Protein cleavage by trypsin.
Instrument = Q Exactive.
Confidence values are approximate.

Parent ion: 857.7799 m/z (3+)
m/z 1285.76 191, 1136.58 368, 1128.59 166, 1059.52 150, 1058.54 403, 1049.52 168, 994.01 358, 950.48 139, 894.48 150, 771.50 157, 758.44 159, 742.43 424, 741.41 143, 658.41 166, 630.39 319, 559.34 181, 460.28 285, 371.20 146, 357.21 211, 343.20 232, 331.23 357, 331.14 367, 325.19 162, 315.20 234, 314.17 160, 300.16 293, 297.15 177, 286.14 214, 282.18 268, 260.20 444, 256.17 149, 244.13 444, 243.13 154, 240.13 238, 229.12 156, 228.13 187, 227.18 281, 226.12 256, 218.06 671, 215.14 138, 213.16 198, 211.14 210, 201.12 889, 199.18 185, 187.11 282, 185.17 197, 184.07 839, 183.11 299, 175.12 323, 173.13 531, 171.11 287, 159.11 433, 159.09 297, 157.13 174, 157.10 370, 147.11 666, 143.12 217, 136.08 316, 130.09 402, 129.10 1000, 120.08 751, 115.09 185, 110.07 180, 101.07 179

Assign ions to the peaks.
101.07 (imm. Q), 129.10 (y1-H2O), 130.09 (y1-NH3), 147.11 (y1), 159.09 (imm. W), 173.13 (a2), 183.11 (b2-H2O), 201.12 (b2), 226.12 (internal SVG-H2O), 244.13 (internal SVG), 256.17 (internal VGV), 260.20 (y2), 282.18 (b3-H2O), 286.14 (internal GVE), 300.16 (internal GLE), 314.17 (internal LEA), 331.23 (y3), 343.20 (internal SVGV), 357.21 (b4), 371.20 (internal GLEA), 460.28 (y4), 630.39 (y6), 741.41 (y7-NH3), 742.43 (y13(2+)), 758.44 (y7), 950.48 (y16(2+)), 994.01 (y17(2+)), 1049.52 (y18-H2O(2+)), 1058.54 (y18(2+)), 1136.58 (y20(2+))

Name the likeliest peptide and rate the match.
ISVGVESWDDLRDDLIQGLEALK [almost certain]

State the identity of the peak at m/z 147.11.
m/z 147.11 is labelled y1, which refers to the last residue (K), charge 1+.